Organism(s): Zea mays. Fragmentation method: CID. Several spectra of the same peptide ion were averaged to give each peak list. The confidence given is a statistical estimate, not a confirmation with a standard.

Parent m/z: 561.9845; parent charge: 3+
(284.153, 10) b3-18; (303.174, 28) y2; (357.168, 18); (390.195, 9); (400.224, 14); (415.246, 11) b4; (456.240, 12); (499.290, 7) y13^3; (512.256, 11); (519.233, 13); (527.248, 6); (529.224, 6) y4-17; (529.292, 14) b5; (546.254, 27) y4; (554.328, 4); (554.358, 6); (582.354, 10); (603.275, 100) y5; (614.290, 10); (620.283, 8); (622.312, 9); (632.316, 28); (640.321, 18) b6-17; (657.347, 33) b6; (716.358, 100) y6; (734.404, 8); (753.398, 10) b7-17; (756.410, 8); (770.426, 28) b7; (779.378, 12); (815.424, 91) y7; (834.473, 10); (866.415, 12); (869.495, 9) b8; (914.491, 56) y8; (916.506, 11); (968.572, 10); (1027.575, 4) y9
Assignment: STLINQIVVIGQDQR
Assignment confidence: 0.99
PTMs: none
Theoretical neutral mass: 1682.9315 Da
Intensity explained: 71%
Bond coverage: 10 of 14